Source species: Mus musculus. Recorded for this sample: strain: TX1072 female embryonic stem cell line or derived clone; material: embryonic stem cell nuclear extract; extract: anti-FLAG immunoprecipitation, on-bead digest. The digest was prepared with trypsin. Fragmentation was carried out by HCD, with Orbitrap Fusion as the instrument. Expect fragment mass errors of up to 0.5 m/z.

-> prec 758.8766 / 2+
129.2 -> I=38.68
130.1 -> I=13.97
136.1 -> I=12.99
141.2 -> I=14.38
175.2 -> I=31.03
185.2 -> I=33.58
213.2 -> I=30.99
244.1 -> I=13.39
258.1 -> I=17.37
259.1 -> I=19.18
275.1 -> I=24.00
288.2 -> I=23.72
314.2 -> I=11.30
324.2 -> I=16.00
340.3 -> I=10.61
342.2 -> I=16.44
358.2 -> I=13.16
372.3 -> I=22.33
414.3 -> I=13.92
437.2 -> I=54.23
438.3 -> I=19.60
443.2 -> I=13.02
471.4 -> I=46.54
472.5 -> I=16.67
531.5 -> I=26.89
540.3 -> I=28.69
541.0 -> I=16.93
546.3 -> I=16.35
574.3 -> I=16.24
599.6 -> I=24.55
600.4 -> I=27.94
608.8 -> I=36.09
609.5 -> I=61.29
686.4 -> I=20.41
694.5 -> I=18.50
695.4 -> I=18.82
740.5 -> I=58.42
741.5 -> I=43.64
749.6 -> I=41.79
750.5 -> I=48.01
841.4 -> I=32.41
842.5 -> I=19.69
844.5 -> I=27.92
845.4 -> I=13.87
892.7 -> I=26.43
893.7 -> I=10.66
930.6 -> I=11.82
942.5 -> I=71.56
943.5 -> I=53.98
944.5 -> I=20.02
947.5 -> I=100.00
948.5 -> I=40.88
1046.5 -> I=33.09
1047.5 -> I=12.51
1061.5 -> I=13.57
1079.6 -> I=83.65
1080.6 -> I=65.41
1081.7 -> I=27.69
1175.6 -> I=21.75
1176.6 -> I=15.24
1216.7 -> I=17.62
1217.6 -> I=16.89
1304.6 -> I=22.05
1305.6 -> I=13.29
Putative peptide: VLEEVCASSQGPAAR
Match probability: 99%
Next best: none
Mods: none | Theoretical neutral mass: 1515.7351 Da | Protein: RRP12-like protein (Rrp12, Q6P5B0) | Position in protein: 795-809 | Organism: Mus musculus
Peak identities: 175.2 -> y1; 185.2 -> a2; 213.2 -> b2; 314.2 -> a3; 324.2 -> b3-18; 342.2 -> b3; 414.3 -> y4; 443.2 -> a4; 471.4 -> y5; 472.5 -> y5 isotope; 686.4 -> y7; 749.6 -> p-18^2+; 844.5 -> y9; 845.4 -> y9 isotope; 947.5 -> y10; 948.5 -> y10 isotope; 1046.5 -> y11; 1047.5 -> y11 isotope; 1175.6 -> y12; 1176.6 -> y12 isotope; 1304.6 -> y13; 1305.6 -> y13 isotope